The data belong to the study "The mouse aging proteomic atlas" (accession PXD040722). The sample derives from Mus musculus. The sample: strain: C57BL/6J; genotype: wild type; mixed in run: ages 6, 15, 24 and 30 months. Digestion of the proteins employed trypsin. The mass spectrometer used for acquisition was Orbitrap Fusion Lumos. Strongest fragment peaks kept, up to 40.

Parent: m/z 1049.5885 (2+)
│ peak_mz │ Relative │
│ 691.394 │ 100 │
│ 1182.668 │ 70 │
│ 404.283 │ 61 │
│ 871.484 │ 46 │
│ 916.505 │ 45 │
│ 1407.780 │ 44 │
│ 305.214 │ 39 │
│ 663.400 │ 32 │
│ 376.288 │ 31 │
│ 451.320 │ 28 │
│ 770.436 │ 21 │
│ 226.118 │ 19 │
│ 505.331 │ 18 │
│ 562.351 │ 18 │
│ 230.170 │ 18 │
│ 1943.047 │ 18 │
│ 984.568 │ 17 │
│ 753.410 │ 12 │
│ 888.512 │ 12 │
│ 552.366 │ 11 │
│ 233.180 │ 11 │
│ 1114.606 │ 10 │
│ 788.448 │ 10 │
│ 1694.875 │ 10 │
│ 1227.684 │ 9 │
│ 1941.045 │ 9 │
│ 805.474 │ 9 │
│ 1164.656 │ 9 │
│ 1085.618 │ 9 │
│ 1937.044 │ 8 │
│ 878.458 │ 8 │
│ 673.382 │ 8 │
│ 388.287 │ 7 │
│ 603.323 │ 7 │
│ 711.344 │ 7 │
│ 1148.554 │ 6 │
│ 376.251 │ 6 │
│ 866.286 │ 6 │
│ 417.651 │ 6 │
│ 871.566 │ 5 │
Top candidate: (tmtpro)-VTGEPQPTITW(diox)TK(tmtpro)
ID confidence: 90%
Could also be: none close
Modified residues: a TMTpro tag on the N-terminus, dioxidation on W11 and a TMTpro tag on K13
Mass error: +1.0 ppm
Bonds covered: 12 of 12
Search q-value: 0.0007
Ion assignments: 226.118: PQ internal, 305.214: whole tag, 376.288: a1, 404.283: b1, 451.320: y1, 505.331: b2, 552.366: y2, 562.351: b3, 663.400: a4, 673.382: b4-H2O, 691.394: b4, 753.410: y3-NH3, 770.436: y3, 788.448: b5, 871.484: y4, 888.512: a6, 916.505: b6, 984.568: y5, 1085.618: y6, 1114.606: b8, 1164.656: y7-H2O, 1182.668: y7, 1227.684: b9, 1407.780: y9